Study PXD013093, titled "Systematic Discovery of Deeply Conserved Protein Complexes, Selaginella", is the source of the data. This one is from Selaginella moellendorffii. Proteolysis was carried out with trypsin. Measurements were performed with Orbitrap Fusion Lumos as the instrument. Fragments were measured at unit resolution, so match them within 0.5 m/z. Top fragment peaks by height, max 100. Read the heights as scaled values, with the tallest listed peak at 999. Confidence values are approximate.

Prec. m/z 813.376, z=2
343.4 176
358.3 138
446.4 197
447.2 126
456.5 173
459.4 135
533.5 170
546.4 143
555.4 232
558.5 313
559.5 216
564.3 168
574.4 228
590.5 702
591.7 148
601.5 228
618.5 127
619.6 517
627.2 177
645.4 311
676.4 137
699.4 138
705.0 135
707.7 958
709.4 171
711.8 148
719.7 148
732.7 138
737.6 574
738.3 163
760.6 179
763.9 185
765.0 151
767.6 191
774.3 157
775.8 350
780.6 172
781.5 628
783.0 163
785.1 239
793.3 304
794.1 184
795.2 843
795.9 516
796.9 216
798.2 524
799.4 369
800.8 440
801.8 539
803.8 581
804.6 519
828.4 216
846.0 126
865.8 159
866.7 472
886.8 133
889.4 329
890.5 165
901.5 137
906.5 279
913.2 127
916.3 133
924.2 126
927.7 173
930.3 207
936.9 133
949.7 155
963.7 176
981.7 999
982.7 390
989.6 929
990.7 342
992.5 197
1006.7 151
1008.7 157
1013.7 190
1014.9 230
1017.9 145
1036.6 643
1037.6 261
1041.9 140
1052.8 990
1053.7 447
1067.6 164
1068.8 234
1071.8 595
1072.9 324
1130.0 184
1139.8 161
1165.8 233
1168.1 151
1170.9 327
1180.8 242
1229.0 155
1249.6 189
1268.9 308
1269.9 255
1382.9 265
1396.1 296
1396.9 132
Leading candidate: VMDDLADEFGSGTLR (confident, 99%)
PTMs: none
Elemental formula: C68H108N18O26S
Calculated mass: 1624.7403 Da
Matched intensity: 27%
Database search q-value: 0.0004
Measured neutral mass: 1624.737 Da
Order not fixed by the main ion series: V1-D4, G12-R15
Fragment ions: 446.4 -> y4, 533.5 -> y5, 546.4 -> a5, 574.4 -> b5, 590.5 -> y6, 591.7 -> y6 isotope, 645.4 -> b6, 737.6 -> y7, 760.6 -> b7, 866.7 -> y8, 889.4 -> b8, 890.5 -> b8 isotope, 981.7 -> y9, 982.7 -> y9 isotope, 1036.6 -> b9, 1037.6 -> b9 isotope, 1052.8 -> y10, 1053.7 -> y10 isotope, 1165.8 -> y11